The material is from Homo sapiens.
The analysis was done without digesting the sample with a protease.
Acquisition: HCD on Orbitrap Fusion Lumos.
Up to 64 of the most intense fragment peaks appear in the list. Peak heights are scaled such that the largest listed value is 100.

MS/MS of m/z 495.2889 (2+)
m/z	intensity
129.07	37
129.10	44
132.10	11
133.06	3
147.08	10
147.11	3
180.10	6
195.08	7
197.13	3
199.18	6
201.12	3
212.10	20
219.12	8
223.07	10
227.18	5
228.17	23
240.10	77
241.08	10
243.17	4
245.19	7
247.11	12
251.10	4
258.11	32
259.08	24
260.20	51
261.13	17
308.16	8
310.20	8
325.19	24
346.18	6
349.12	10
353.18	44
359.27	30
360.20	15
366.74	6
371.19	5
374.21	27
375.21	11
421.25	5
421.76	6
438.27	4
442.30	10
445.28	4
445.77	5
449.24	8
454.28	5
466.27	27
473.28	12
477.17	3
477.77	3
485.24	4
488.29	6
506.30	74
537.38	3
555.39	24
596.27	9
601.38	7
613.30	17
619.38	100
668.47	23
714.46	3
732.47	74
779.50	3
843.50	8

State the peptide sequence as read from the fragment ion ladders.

Precursor: m/z 495.2889; charge: 2+; neutral mass: 988.563 Da.

The y series is read from the C-terminus and starts from water plus a proton (19.018):
y1 132.10: +113.08 = L/I
y2 260.20: +128.10 = K
y3 359.27: +99.07 = V
y4 506.30: +147.03 = M(+15.99)
y5 619.38: +113.08 = L/I
y6 732.47: +113.09 = L/I
Whole peptide (MH+) minus the last y ion: 257.10 = a gap that could be A + W, or E + Q

b series, read from the N-terminus, starting from a proton (1.007):
b2 258.11: +257.10 = a gap that could be A + W, or E + Q
b3 371.19: +113.08 = L/I

That gives [257.10]LLM[Oxidation]VKL; these steps do not settle the rest. L is written for L/I.

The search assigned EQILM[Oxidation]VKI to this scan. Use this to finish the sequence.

- EQ: calculated 257.101, observed 257.10
The peptide's calculated mass is 988.563 Da.

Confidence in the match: secure, 99%
Assignments: y1 = 132.10; IL-CO internal = 199.18; M[Oxidation]V-CO internal = 219.12; IL internal = 227.18; VK internal = 228.17; b2-H2O = 240.10; b2-NH3 = 241.08; y2-NH3 = 243.17; M[Oxidation]V internal = 247.11; b2 = 258.11; y2 = 260.20; LM[Oxidation] internal = 261.13; y5²⁺ = 310.20; b3-H2O = 353.18; y3 = 359.27; LM[Oxidation]V internal = 360.20; y6²⁺ = 366.74; b3 = 371.19; ILM[Oxidation] internal = 374.21; M[Oxidation]VK internal = 375.21; y4-CH4SO = 442.30; b4-H2O = 466.27; ILM[Oxidation]V internal = 473.28; y4-H2O = 488.29; y4 = 506.30; y5-CH4SO = 555.39; b5-H2O = 613.30; y5 = 619.38; y6-CH4SO = 668.47; y6 = 732.47; y7-NH3 = 843.50